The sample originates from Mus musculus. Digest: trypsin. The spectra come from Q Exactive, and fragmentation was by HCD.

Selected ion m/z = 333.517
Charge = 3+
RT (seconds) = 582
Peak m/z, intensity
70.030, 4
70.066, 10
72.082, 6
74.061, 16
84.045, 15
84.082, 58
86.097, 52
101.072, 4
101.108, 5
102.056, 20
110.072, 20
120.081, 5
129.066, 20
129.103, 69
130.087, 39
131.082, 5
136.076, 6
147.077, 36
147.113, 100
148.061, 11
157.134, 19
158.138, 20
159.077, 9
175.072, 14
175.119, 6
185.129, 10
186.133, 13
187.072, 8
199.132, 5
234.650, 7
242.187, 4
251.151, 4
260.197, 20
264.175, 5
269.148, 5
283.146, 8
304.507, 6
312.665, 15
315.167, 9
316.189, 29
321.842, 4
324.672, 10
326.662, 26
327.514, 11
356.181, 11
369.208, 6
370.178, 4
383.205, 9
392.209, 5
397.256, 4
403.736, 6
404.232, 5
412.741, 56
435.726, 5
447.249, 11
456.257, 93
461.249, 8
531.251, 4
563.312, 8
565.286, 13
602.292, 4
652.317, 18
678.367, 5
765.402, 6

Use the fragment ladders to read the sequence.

Precursor neutral mass is 997.529 Da (m/z 333.517, charge state 3+).

From the C-terminus, the y series, with water plus one proton (19.018) as its origin:
y1 147.113: +128.095 = K
y2 260.197: +113.084 = L/I
y3 397.256: +137.059 = H
Delta (MH+ - last y): 601.28 = an unresolved gap

With a proton (1.007) as the starting point, the b ladder from the N-terminus reads:
b2 175.072: +174.065 = tentatively S + S
b? 531.251: +356.179 = an unresolved gap
b? 602.292: +71.041 = A
What is left from the last b ion to MH+ less water: 378.23 = an unresolved gap

These singly charged ions give only part of the sequence: [174.065 Da][356.179 Da]AHLK. Leu and Ile weigh the same, so both are written L.

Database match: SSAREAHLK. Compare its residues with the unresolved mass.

Gap 174.065 -> SS (174.064)
Gap 356.179 -> ARE (356.181)
Whole peptide: calculated 997.530 Da, measured 997.529.

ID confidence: almost certain
Assignments:
- y1^2, 74.061
- Imm-E-H2O, 84.045
- Imm-K-NH3, 84.082
- Imm-L/I, 86.097
- Imm-K, 101.108
- Imm-E, 102.056
- Imm-H, 110.072
- y1-H2O, 129.103
- y1-NH3, 130.087
- internal-SA-CO, 131.082
- a2, 147.077
- y1, 147.113
- internal-SA, 159.077
- b2, 175.072
- y3^2, 199.132
- y4^2, 234.650
- y2-H2O, 242.187
- internal-HL, 251.151
- y2, 260.197
- y8^3, 304.507
- parent-H2O^3, 327.514
- b7^2, 370.178
- y3, 397.256
- y7-H2O^2, 403.736
- y7-NH3^2, 404.232
- y7^2, 412.741
- y8-H2O^2, 447.249
- y8^2, 456.257
- b5, 531.251
- b6, 602.292